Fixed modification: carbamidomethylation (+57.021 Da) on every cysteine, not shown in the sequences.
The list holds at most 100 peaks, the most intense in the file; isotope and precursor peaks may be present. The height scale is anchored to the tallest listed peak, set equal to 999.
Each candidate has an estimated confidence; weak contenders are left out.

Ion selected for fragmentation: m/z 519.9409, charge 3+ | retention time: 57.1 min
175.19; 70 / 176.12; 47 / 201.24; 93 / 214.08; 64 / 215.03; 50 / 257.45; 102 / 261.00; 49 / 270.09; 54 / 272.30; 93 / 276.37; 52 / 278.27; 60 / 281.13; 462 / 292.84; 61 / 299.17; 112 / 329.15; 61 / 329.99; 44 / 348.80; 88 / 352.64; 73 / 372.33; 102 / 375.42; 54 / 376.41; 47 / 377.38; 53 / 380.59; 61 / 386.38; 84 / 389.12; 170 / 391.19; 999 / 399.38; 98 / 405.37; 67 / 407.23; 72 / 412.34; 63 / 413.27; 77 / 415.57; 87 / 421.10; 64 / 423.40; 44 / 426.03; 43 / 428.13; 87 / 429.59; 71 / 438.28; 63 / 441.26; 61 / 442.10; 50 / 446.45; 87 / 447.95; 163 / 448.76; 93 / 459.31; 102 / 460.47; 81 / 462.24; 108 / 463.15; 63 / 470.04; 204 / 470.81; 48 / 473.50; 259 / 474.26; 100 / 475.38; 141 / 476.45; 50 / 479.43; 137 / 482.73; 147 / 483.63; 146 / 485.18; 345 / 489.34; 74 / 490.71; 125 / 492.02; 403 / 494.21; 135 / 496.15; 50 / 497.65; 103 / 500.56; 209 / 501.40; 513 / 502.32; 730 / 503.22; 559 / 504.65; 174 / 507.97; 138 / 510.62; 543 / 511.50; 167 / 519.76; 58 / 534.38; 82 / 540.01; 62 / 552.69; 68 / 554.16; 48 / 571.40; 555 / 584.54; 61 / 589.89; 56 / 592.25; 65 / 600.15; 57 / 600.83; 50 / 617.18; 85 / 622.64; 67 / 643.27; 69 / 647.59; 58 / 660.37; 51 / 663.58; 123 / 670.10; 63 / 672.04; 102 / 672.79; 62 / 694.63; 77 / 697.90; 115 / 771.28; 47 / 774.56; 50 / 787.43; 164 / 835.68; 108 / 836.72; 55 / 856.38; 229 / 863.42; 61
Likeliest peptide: VDLAAMWSLANAPAK
Certainty: 0.90
Modified residues: none
Formula: C70H112N18O20S
Calculated mass: 1556.8021 Da
Mass error: -0.8 ppm
Explained intensity: 12%
Bond coverage: 4 of 14
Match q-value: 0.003
Neutral mass: 1556.801 Da
Order not shown by the fragments: V1-A4, A5-M6, S8-L9, A10-K15
Peaks accounted for: y6 at 571.40, b9-H2O^2 at 485.18, b7 at 787.43, y9^2 at 479.43, b9^2 at 494.21, b4 at 399.38, y4 or y8^2 at 386.38

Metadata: The material is from Verticillium longisporum. The study compares the secreted proteins (exoproteome) of the vascular plant pathogen Verticillium longisporum grown in different media, including non-plant media, pectin-rich simulated xylem medium and xylem sap extracted from Brassica napus. Pre-grown mycelium was shifted into each medium for four days, and supernatant proteins were analysed by gel-based label-free LC-MS/MS. The sample: strain: Vl43; material: culture supernatant (exoproteome); medium: simulated xylem medium; time: 4 days in test medium after 4 days pre-culture. Proteolysis: trypsin. Setup: LTQ Orbitrap Velos, CID. Expect fragment mass errors of up to 0.5 m/z.